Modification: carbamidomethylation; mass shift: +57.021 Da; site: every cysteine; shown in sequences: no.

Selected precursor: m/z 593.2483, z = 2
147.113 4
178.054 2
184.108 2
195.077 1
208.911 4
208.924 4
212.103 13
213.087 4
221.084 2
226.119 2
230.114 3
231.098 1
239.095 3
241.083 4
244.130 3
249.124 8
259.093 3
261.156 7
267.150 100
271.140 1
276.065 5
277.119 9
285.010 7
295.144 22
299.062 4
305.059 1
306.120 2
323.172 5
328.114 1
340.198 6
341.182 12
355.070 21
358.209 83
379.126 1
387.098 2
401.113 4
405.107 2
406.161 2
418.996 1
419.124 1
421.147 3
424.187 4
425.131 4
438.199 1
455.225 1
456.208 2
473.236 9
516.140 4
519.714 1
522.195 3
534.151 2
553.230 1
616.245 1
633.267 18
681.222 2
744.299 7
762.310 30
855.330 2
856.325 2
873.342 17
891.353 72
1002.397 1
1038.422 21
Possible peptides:
- FFEECDPNK 0.99
Modified residues: only the fixed ones; Molecular formula: C52H72N12O18S; Share of listed intensity explained: 85%; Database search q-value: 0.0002; Protein: SPARC-like protein 1 (Sparcl1, P70663); Protein's organism: Mus musculus; Measured neutral mass: 1184.482 Da; Stretches of unproven order: none
Peaks accounted for: 147.113 (y1); 261.156 (y2); 358.209 (y3); 473.236 (y4); 633.267 (y5); 762.310 (y6); 891.353 (y7); 1038.422 (y8); 519.714 (y8++); 295.144 (b2); 424.187 (b3); 553.230 (b4); 244.130 (y2-NH3); 340.198 (y3-H2O); 341.182 (y3-NH3); 455.225 (y4-H2O); 456.208 (y4-NH3); 616.245 (y5-NH3); 744.299 (y6-H2O); 873.342 (y7-H2O); 267.150 (a2); 184.108 (int(PN-CO)); 212.103 (int(PN)); 213.087 (int(DP)); 231.098 (int(EE-CO)); 241.083 (int(EE-H2O)); 249.124 (int(FE-CO)); 259.093 (int(EE)); 276.065 (int(CD)); 277.119 (int(FE)); 387.098 (int(ECD-H2O)); 401.113 (int(EEC-H2O)); 405.107 (int(ECD)); 406.161 (int(FEE)); 419.124 (int(EEC)); 534.151 (int(EECD))

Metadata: The sample material stems from Mus musculus. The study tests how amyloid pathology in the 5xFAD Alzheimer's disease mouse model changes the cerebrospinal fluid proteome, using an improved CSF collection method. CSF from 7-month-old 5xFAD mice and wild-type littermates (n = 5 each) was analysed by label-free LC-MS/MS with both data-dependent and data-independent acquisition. Conditions of this sample: material: cerebrospinal fluid. Digestion of the proteins employed trypsin. Acquisition: HCD on Q Exactive HF.